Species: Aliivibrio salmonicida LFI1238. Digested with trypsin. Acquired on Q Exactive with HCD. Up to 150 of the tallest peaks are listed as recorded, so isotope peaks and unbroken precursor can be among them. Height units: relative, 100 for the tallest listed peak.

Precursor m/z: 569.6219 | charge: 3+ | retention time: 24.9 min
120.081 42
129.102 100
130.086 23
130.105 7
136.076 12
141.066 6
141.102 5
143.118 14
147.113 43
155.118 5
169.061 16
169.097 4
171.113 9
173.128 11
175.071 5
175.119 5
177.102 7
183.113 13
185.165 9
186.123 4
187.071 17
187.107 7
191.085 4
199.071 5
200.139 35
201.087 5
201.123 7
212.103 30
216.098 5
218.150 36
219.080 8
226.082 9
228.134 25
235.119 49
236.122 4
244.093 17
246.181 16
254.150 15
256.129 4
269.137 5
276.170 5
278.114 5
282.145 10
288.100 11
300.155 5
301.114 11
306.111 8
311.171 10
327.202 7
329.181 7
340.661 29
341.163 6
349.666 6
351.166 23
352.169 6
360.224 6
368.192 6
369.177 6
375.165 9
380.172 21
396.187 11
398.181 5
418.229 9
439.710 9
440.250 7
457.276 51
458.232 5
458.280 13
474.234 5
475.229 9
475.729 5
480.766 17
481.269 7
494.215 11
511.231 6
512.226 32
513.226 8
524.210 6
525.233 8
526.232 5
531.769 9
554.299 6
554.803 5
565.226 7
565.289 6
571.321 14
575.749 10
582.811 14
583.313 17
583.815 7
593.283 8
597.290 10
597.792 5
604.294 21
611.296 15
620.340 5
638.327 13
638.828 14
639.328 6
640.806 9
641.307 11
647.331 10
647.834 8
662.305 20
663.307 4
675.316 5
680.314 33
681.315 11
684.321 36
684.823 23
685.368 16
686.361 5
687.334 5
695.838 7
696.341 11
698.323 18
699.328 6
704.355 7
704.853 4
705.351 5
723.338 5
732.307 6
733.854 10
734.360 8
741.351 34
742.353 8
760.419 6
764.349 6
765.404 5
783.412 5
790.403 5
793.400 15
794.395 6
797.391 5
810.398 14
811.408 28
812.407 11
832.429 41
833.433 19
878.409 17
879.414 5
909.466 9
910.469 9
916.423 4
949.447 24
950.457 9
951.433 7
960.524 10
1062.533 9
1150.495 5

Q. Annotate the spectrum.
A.
y1 147.113
y2 246.181
y3 360.224
y4 457.276
y5 571.321
y6 685.368
y7 832.429
y8 960.524
y8²⁺ 480.766
y9²⁺ 554.299
y10²⁺ 582.811
y11²⁺ 647.331
y12²⁺ 704.355
b2 187.071
b3 300.155
y1-H2O 129.102
y1-NH3 130.086
y4-NH3 440.250
y11-H2O²⁺ 638.327
y12-NH3²⁺ 695.838
b2-H2O 169.061
b3-H2O 282.145
b4-H2O 396.187
b5-H2O 525.233
internal NEG 301.114
internal PNV 311.171
immonium F 120.081
y1-H2O isotope 130.105
y4 isotope 458.280
y8²⁺ isotope 481.269
b5-H2O isotope 526.232
y9²⁺ isotope 554.803
y10²⁺ isotope 583.313
y10²⁺ 2nd isotope 583.815
y11-H2O²⁺ isotope 638.828
y11-H2O²⁺ 2nd isotope 639.328
y11²⁺ isotope 647.834
y12-NH3²⁺ isotope 696.341
y12²⁺ isotope 704.853
y12²⁺ 2nd isotope 705.351
y7 isotope 833.433

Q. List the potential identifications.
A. EGLNEGFKFNNPNVK (0.99)
Another precursor seems to contribute: HPYNVSLVSSMIAHHGEAEAK (4+, m/z 570.03): y2 218.150, b2 235.119, b3 398.181, y4 418.229, b4 512.226, y6 604.294, b5 611.296, b6 698.323, y7 741.351, b7 811.408, y8 878.409, y9 949.447, y10 1062.533